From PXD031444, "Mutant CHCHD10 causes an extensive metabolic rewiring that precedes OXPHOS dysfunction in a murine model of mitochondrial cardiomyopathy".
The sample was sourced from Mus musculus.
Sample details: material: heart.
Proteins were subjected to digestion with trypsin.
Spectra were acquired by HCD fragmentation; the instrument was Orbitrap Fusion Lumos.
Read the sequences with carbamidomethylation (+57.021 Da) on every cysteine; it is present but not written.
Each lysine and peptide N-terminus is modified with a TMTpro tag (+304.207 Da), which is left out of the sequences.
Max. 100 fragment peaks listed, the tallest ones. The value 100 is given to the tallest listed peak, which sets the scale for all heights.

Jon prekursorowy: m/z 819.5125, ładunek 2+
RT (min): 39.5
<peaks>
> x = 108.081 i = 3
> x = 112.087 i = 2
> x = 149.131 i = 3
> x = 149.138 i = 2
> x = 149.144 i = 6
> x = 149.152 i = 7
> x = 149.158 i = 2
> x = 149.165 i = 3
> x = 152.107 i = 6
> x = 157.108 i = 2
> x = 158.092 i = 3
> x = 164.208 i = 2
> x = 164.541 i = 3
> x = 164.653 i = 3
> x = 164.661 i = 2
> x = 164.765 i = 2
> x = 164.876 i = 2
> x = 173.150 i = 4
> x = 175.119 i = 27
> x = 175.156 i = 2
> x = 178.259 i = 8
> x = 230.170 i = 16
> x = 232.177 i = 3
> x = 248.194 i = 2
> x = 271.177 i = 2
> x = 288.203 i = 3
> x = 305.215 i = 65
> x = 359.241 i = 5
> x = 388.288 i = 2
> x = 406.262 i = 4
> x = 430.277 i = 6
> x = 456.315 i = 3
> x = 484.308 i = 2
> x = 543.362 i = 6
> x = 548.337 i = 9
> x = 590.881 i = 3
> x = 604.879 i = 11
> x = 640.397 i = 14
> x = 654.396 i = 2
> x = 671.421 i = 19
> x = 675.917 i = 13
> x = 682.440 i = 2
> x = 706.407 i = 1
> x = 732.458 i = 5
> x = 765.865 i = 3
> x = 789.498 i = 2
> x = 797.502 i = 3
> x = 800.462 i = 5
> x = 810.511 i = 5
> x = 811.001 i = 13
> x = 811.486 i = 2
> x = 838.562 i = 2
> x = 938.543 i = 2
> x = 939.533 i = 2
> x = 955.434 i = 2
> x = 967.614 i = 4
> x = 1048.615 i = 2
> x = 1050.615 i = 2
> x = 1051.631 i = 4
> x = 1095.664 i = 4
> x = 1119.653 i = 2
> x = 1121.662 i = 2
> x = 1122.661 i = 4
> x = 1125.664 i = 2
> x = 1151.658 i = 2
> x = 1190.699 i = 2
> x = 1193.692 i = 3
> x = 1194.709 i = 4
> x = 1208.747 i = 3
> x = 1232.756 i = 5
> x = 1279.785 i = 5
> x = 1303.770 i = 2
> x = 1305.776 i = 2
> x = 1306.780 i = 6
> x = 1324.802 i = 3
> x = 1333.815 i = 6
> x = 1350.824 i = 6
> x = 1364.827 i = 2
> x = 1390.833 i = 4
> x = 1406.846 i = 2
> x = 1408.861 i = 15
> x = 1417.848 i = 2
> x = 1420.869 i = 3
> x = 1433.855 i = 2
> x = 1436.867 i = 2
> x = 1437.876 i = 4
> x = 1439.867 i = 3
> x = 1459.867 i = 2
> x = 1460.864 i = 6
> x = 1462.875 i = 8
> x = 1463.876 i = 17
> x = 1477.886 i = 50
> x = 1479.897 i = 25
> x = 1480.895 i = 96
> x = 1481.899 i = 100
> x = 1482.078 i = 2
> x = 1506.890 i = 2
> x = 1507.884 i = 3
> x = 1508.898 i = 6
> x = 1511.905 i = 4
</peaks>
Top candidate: TKEQLAALR
P(correct): 99%
Also possible: none found
PTMs: only the fixed ones; Chemical formula: C60[13C]14H130N16[15N]4O20; Monoisotopic mass: 1637.0121 Da; Cleavages seen: 8 of 8; From protein: ATPase inhibitor, mitochondrial (Atp5if1, O35143); Protein's organism: Mus musculus; Measured neutral mass: 1637.010 Da; Residues the ladder does not order: none
Identified fragments:
whole tag: 305.215
y1: 175.119
y6: 671.421
b6^2: 640.397
b7^2: 675.917
prec-NH3^2: 811.001
b5^2: 604.879
b4^2: 548.337
y5: 543.362
b7: 1350.824
y4: 430.277
y7: 800.462
b6: 1279.785
y3: 359.241
prec-H2O^2: 810.511
y8: 1232.756
b8^2: 732.458
b1: 406.262
b4: 1095.664
b3: 967.614
b5: 1208.747
y2: 288.203
y1-NH3: 158.092
y6-NH3: 654.396
imm. R-NH3: 112.087
b2: 838.562
y1-H2O: 157.108
y2-NH3: 271.177